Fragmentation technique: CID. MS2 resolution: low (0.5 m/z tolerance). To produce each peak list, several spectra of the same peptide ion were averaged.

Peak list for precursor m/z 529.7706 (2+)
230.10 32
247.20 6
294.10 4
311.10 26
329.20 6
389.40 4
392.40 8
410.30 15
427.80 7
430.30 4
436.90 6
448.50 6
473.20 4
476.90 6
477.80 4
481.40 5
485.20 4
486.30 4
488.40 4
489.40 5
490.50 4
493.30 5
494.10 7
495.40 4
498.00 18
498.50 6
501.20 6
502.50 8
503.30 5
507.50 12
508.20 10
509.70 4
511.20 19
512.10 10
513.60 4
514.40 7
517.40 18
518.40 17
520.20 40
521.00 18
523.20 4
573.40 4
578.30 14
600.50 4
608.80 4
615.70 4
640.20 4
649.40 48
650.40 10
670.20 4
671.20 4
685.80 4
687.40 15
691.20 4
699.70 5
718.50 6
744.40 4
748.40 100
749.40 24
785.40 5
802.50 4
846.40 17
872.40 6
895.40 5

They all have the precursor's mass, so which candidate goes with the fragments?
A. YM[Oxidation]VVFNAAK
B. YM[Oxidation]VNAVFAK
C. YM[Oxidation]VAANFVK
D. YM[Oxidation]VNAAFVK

Choice C (YM[Oxidation]VAANFVK). How many b and y ions match? 7 for A, 6 for B, 9 for C and 6 for D.

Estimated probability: 99%
Assignments:
311.10	b2
410.30	b3
507.50	y4
578.30	y5
649.40	y6
650.40	y6 isotope
748.40	y7
749.40	y7 isotope
785.40	a7